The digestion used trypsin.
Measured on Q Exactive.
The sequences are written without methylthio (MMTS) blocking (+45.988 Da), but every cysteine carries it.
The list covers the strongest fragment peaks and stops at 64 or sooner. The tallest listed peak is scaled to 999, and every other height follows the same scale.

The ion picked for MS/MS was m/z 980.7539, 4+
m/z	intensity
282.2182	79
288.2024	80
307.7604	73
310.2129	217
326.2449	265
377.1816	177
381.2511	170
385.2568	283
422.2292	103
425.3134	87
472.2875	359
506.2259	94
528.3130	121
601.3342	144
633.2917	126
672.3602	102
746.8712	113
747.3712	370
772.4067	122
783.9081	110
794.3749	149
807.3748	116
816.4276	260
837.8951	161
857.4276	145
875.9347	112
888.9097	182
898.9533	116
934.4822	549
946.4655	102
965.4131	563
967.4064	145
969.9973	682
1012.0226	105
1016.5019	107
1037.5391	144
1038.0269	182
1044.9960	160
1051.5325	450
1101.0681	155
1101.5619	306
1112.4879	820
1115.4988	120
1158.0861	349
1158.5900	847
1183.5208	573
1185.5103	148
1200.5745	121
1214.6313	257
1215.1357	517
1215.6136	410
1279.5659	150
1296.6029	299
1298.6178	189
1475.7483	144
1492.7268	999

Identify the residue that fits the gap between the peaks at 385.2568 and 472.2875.
The gap comes to 87.0307. The residue that fits is serine (S), residue mass 87.0320.

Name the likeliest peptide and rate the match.
LLVVTDPHTDHQPITEAAYVNIPVIAFCNTESPLR (high, 99%)

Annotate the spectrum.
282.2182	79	unassigned
288.2024	80	y2
307.7604	73	unassigned
310.2129	217	int(IPV)
326.2449	265	b3
377.1816	177	int(YVN)
381.2511	170	int(PVIA)
385.2568	283	y3
422.2292	103	unassigned
425.3134	87	b4
472.2875	359	y4
506.2259	94	unassigned
528.3130	121	unassigned
601.3342	144	y5
633.2917	126	unassigned
672.3602	102	unassigned
746.8712	113	y13²⁺
747.3712	370	unassigned
772.4067	122	b21³⁺
783.9081	110	b14²⁺
794.3749	149	unassigned
807.3748	116	unassigned
816.4276	260	y7
837.8951	161	unassigned
857.4276	145	unassigned
875.9347	112	unassigned
888.9097	182	unassigned
898.9533	116	b16²⁺
934.4822	549	b17²⁺
946.4655	102	unassigned
965.4131	563	y8
967.4064	145	unassigned
969.9973	682	b18²⁺
1012.0226	105	unassigned
1016.5019	107	unassigned
1037.5391	144	unassigned
1038.0269	182	unassigned
1044.9960	160	unassigned
1051.5325	450	b19²⁺
1101.0681	155	b20²⁺
1101.5619	306	b20²⁺ isotope
1112.4879	820	y9
1115.4988	120	unassigned
1158.0861	349	b21²⁺
1158.5900	847	b21²⁺ isotope
1183.5208	573	y10
1185.5103	148	unassigned
1200.5745	121	unassigned
1214.6313	257	b22²⁺
1215.1357	517	b22²⁺ isotope
1215.6136	410	unassigned
1279.5659	150	y11-NH3
1296.6029	299	y11
1298.6178	189	unassigned
1475.7483	144	unassigned
1492.7268	999	y13

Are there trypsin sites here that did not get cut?
There are none.

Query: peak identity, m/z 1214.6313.
What appears at m/z 1214.6313 is b22²⁺, namely the first 22 residues (LLVVTDPHTDHQPITEAAYVNI), charge 2+.